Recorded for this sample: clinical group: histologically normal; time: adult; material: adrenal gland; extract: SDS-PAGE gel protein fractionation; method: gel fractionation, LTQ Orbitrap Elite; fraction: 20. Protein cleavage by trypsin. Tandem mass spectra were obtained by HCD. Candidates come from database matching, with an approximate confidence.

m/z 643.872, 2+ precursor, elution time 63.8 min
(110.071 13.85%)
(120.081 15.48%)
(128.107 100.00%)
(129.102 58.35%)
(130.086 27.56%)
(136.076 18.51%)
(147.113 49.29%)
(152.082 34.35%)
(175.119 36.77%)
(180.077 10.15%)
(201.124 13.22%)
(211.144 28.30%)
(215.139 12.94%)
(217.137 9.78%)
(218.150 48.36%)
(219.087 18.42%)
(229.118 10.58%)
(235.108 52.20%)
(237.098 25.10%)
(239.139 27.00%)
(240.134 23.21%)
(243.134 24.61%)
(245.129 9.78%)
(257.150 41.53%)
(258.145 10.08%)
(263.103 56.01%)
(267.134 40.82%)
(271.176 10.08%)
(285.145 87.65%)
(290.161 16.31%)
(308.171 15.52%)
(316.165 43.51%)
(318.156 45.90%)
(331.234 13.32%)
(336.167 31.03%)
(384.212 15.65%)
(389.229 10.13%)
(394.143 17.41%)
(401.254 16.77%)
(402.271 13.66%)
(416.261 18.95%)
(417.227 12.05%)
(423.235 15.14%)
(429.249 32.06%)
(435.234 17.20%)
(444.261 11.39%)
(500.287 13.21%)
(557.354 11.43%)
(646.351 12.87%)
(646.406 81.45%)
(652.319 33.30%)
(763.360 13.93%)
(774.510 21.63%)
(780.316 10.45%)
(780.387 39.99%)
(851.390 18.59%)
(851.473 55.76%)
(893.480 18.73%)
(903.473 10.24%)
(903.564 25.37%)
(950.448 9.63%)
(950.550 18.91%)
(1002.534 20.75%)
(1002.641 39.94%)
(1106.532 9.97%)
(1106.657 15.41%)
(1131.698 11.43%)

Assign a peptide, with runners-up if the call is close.
(+42.01)-IEVEKPFAIAK (very high)

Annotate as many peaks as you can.
a1	128.107
b2	285.145
y1-H2O	129.102
y1	147.113
y2	218.150
int PFA	316.165
a2	257.150
b2-H2O	267.134
int PFAI	429.249
y1-NH3	130.086
b3	384.212
Imm-F	120.081
y4	402.271
y3	331.234
y2-NH3	201.124
int PFAIA	500.287
int KPFA	444.261

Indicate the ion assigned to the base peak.
The m/z 128.107 peak is a1, meaning the first residue (I), charge 1+, minus CO.